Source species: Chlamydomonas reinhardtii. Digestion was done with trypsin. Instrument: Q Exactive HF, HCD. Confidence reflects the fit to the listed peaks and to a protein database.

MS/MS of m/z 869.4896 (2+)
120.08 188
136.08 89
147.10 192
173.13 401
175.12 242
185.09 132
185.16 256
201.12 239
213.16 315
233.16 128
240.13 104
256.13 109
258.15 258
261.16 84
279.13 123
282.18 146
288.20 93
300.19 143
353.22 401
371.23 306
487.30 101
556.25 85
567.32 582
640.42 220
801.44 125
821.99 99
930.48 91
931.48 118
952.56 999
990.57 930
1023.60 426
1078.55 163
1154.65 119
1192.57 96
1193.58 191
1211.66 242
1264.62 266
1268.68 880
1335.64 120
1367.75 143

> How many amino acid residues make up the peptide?
18 residues long.

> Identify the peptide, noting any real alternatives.
LVSAVGGMAPSQPALALR
Confidence in the match: 99%

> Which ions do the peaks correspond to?
952.56 is y(9); 1268.68 is y(13); 1023.60 is y(10); 353.22 is b(4)-H2O; 213.16 is b(2); 371.23 is b(4); 258.15 is int(VSA); 185.16 is a(2); 175.12 is y(1); 1211.66 is y(12); 640.42 is y(6); 282.18 is b(3)-H2O; 300.19 is b(3); 1367.75 is y(14); 185.09 is int(PS); 1154.65 is y(11); 256.13 is int(APS); 240.13 is int(VSA-H2O); 288.20 is y(2)

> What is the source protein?
Abnormal spindle-like microcephaly-associated protein ASH domain-containing protein (CHLRE_07g354551v5, A0A2K3DLJ2), residues 2153 to 2170.

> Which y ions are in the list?
y1, y2, y6, y9, y10, y11, y12, y13 and y14.

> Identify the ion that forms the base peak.
m/z 952.56 represents y(9), namely the last 9 residues (PSQPALALR), charge 1+.